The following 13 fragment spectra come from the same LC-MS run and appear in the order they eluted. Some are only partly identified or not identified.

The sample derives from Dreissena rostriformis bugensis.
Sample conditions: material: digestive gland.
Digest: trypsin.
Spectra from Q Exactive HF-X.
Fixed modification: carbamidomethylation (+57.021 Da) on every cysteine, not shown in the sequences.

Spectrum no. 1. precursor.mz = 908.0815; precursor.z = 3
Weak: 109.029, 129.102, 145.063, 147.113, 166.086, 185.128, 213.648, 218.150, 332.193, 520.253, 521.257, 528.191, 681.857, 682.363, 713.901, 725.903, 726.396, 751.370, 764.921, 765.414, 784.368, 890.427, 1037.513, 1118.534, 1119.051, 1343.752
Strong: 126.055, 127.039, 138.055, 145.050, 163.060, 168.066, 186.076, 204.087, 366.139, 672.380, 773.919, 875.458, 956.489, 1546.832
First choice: none found

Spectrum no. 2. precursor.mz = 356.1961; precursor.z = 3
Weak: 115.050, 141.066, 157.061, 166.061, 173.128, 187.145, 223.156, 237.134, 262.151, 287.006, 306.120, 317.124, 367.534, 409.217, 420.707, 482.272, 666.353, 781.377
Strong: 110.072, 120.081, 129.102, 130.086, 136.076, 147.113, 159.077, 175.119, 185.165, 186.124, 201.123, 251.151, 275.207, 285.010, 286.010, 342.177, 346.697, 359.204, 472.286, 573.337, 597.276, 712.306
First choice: ILKDQMYR (prob. 0.80); or another sequence or form (prob. 0.20)
Fragment assignments: 175.12: y1, 597.28: y4, 712.31: y5, 420.71: y6++, 136.08: immonium Y

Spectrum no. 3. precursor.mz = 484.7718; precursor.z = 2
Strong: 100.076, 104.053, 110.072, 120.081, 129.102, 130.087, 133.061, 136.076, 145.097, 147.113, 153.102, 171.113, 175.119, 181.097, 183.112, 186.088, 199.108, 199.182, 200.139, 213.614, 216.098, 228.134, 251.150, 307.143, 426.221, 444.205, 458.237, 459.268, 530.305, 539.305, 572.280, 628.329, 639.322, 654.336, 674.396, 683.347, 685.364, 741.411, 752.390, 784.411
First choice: NIIALHCK (prob. 0.85); or another sequence or form (prob. 0.15)
Calculated mass: 967.5273 Da
Share of listed intensity explained: 33%
Bonds covered: 5 of 7
Stretches of unproven order: N1-I2, A4-L5
Fragment assignments: 147.11: y1, 307.14: y2, 444.21: y3, 628.33: y5, 741.41: y6, 228.13: b2, 129.10: y1-H2O, 130.09: y1-NH3, 200.14: a2, 110.07: immonium H

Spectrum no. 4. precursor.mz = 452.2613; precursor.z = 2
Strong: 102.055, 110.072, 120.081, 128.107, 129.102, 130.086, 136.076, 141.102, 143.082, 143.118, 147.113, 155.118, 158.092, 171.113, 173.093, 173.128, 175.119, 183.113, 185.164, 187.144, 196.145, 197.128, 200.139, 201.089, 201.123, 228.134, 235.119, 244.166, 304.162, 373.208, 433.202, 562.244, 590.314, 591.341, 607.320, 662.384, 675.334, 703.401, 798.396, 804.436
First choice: VTVTQEVK (prob. 0.65); or TVITVQDK (prob. 0.10); or another sequence or form (prob. 0.25)
Another sequence also explains some of the peaks.
Fragment assignments (first sequence): 147.11: y1, 703.40: y6, 804.44: y7, 201.12: b2, 129.10: y1-H2O, 130.09: y1-NH3, 183.11: b2-H2O, 173.13: a2, 102.06: immonium E

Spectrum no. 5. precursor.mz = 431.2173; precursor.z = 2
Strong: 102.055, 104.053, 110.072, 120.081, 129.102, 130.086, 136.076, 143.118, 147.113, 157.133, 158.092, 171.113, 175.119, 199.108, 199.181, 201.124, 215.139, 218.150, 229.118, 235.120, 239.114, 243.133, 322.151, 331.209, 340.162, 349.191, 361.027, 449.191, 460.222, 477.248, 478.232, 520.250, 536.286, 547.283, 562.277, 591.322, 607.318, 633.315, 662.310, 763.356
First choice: DIAICNR (prob. 0.80); or another sequence or form (prob. 0.20)
Fragment assignments: 175.12: y1, 449.19: y3, 562.28: y4, 633.32: y5, 229.12: b2, 158.09: y1-NH3, 201.12: a2

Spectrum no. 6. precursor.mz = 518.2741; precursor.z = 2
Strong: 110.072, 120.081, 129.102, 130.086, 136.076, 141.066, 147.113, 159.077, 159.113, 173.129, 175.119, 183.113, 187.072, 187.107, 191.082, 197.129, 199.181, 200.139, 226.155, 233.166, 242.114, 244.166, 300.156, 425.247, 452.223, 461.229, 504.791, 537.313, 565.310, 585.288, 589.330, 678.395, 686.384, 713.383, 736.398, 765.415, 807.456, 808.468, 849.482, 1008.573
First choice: unidentified

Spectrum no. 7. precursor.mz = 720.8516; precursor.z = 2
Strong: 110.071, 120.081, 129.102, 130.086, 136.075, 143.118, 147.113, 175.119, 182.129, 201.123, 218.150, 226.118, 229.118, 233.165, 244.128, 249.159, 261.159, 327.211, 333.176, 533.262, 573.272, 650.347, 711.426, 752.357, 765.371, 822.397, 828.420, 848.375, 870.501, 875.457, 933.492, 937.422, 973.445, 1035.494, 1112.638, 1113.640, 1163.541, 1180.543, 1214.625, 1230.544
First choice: not identified

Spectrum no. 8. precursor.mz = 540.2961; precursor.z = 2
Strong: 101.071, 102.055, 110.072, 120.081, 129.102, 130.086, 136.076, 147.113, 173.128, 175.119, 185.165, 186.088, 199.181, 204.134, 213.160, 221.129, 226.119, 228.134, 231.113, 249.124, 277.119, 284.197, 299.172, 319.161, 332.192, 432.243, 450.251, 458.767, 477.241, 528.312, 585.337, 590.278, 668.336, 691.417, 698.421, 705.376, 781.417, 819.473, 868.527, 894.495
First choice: GQILSFASTR (prob. 0.70); or another sequence or form (prob. 0.30)
Fragment assignments: 175.12: y1, 668.34: y6, 781.42: y7, 894.50: y8, 186.09: b2, 299.17: b3, 101.07: immonium Q, 120.08: immonium F

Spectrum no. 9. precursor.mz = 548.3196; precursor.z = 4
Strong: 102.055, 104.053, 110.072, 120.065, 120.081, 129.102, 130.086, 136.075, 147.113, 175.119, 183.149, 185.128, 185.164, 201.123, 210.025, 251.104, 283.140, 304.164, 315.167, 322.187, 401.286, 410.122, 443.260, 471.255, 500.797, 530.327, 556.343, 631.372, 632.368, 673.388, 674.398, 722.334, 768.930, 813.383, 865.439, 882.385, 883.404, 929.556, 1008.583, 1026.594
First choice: LKGTGVVTASLHPGAVATELLR (prob. 0.90)
Calculated mass: 2189.2532 Da
Share of listed intensity explained: 36%
Bonds covered: 7 of 21
Stretches of unproven order: L1-V6, V7-H12, G14-A17
Fragment assignments: 175.12: y1, 401.29: y3, 530.33: y4, 631.37: y5, 929.56: y9, 1026.59: y10, 556.34: b6, 1008.58: b21++, 673.39: y13-H2O++, 315.17: internal GTGV, 102.06: immonium E, 110.07: immonium H

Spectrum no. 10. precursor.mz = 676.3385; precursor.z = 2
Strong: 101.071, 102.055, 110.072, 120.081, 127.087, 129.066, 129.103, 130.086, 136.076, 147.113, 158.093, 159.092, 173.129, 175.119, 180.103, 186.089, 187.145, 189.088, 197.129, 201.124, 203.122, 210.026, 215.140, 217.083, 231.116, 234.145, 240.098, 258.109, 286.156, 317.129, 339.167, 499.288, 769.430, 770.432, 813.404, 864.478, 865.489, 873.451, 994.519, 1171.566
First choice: none found

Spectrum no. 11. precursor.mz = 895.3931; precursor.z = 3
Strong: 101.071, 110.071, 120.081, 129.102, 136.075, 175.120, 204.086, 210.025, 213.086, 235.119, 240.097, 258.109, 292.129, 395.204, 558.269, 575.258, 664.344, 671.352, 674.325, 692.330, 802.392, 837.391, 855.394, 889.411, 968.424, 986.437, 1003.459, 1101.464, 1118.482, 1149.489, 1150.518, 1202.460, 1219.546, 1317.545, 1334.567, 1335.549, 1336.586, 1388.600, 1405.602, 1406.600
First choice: DQTPHVYM(ox)YQADTDNSMLYGYR (prob. 0.90)
Calculated mass: 2683.1319 Da
Share of listed intensity explained: 66%
Bonds covered: 11 of 21
Stretches of unproven order: D1-Q10, G20-Y21
Fragment assignments: 175.12: y1, 395.20: y3, 558.27: y4, 671.35: y5, 802.39: y6, 889.41: y7, 1003.46: y8, 1118.48: y9, 1219.55: y10, 1334.57: y11, 1405.60: y12, 986.44: y8-NH3, 1101.46: y9-NH3, 1317.55: y11-NH3, 1388.60: y12-NH3, 235.12: internal PH, 292.13: internal YQ, 101.07: immonium Q, 110.07: immonium H, 136.08: immonium Y, 1406.60: y12 iso1

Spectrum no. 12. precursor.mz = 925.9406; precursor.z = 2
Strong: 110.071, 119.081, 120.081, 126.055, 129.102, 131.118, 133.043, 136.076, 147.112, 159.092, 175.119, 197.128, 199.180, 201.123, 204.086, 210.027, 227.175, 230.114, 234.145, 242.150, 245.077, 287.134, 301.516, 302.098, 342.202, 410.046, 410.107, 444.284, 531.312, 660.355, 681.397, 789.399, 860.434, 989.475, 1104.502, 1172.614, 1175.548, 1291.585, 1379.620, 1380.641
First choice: unknown

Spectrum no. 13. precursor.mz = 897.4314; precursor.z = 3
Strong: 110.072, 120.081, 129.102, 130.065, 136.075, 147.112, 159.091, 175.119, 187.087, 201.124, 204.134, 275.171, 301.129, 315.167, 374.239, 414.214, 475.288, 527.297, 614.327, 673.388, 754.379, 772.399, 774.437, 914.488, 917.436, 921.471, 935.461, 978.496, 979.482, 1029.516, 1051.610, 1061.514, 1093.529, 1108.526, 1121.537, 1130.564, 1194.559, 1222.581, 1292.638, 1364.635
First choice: unidentified